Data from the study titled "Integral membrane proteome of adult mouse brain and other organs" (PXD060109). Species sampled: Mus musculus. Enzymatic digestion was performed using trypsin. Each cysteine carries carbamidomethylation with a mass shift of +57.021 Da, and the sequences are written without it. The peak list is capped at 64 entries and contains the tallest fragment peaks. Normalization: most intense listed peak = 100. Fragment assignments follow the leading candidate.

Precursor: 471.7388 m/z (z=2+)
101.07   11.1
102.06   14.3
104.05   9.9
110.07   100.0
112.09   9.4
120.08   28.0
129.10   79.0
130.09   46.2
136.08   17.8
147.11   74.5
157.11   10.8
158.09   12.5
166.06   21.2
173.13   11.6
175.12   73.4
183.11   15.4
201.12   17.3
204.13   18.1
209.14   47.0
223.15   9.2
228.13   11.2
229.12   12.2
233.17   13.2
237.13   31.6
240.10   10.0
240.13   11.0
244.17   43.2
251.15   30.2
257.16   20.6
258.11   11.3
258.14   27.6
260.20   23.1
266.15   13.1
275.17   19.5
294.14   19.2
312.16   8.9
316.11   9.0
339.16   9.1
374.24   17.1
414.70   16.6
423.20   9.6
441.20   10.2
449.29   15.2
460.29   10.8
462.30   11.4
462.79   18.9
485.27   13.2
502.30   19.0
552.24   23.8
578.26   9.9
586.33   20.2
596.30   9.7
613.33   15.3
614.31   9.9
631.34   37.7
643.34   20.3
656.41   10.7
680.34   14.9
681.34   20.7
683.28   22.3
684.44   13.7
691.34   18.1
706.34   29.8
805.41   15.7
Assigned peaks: 147.11 is y1 +K, 260.20 is y2 +L, 706.34 is y6, 805.41 is y7 +V, 237.13 is b2 +HV, 423.20 is b4 +AD, 552.24 is b5 +E, 683.28 is b6 +M, 129.10 is y1-H2O, 130.09 is y1-NH3, 209.14 is a2, 316.11 is int. ADE, 102.06 is imm. E, 104.05 is imm. M, 110.07 is imm. H
Potential peptides: {"HVADEMLK": "very high, 99%"}
Modifications: none
Molecular formula: C40H67N11O13S
Theoretical neutral mass: 941.4641 Da
Precursor mass error: -1.1 ppm
Explained intensity: 39%
Bonds covered: 6 of 7
Species: Mus musculus
Order not fixed by the main ion series: A3-D4